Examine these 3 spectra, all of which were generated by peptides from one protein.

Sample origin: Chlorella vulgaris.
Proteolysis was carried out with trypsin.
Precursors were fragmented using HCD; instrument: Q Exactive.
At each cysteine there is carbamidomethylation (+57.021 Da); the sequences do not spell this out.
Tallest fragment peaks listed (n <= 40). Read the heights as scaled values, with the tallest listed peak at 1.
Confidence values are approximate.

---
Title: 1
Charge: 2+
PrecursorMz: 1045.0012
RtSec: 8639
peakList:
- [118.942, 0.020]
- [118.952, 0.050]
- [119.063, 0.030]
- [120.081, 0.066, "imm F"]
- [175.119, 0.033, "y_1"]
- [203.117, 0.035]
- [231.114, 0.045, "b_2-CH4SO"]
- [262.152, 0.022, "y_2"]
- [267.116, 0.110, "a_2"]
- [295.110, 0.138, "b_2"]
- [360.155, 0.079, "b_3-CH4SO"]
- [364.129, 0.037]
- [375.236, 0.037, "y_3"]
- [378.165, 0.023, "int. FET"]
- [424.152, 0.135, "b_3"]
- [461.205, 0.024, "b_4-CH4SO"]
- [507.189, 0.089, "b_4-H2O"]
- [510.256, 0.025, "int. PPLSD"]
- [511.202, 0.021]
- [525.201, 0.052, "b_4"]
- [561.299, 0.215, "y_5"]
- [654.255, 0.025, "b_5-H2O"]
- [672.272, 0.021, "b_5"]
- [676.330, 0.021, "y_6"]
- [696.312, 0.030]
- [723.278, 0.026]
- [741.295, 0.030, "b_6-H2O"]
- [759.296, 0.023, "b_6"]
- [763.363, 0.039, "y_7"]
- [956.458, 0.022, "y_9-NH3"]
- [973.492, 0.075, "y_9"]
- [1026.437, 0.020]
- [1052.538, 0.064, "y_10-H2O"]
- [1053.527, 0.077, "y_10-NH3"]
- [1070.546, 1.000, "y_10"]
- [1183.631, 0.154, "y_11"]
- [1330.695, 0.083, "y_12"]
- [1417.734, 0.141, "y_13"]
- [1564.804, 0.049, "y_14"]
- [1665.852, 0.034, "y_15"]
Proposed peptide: M(ox)FETFSFLPPLSDGEISR
Confidence: 99%

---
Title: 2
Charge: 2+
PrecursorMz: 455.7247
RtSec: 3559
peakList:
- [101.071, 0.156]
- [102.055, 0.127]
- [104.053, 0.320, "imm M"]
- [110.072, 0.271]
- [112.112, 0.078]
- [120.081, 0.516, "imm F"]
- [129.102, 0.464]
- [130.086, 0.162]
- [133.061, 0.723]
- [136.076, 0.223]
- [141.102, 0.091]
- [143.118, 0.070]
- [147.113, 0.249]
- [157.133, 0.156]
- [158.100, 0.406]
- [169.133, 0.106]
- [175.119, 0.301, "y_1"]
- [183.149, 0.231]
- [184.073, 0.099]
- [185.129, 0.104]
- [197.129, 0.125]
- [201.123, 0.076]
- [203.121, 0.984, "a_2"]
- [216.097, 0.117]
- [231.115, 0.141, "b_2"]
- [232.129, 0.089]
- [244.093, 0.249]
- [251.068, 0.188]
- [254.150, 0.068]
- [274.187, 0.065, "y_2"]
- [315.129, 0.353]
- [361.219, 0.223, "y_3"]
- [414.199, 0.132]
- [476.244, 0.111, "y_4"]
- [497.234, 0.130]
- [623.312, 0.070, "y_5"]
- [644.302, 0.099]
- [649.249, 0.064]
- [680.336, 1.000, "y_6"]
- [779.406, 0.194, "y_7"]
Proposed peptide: MVGFDSVR
Confidence: 99%

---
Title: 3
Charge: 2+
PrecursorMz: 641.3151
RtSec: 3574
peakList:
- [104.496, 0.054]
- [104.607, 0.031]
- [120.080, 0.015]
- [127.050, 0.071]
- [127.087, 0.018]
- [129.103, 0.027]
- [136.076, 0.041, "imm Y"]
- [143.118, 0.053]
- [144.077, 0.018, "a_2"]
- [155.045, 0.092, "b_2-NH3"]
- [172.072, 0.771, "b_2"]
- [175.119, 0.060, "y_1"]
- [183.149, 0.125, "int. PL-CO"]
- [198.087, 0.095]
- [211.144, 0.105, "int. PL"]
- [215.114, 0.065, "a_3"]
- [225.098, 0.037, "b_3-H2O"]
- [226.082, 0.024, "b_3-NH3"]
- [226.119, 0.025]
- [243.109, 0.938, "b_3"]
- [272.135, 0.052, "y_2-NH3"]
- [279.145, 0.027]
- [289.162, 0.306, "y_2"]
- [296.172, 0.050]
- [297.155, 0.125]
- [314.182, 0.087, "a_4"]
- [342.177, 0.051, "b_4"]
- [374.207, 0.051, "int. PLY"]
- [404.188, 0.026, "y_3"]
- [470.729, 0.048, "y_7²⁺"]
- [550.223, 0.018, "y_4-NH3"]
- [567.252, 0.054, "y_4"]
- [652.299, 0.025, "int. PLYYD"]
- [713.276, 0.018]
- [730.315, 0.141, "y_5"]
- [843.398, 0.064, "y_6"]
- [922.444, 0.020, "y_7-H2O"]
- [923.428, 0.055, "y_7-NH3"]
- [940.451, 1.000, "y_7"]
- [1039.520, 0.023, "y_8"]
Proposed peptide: GNAVPLYYDNR
Confidence: 99%

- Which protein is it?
  Ribulose bisphosphate carboxylase small subunit, chloroplastic (RBCS, A0A9D4TMP7).

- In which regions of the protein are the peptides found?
  MFETFSFLPPLSDGEISR (50-67), GNAVPLYYDNR (101-111), MVGFDSVR (147-154).

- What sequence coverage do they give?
  They cover 21% of the protein, 37 of its 180 residues.